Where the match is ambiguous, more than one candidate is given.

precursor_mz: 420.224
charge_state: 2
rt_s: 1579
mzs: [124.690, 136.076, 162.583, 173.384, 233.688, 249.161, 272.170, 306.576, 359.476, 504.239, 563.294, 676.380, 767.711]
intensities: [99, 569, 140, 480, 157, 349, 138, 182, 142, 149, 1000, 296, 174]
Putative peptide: YLFSGPR
P(correct): 95%
Modified residues: none
Formula: C40H58N10O10
Matched intensity: 61%
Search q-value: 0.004
Protein match: DNA polymerase III subunit gamma/tau (dnaX2, A0A0D8FWC9)
Residues: 43-49
Taxon: Ferrimicrobium acidiphilum
Observed mass: 838.433 Da
Labelled peaks:
136.08 imm. Y
249.16 a2
272.17 y2
563.29 y5
676.38 y6

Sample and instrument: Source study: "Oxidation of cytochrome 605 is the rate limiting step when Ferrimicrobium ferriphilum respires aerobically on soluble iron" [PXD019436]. The biological source of the sample is Ferrimicrobium acidiphilum DSM 19497. Digest: trypsin. Fragmentation by HCD; spectra measured on Orbitrap Fusion.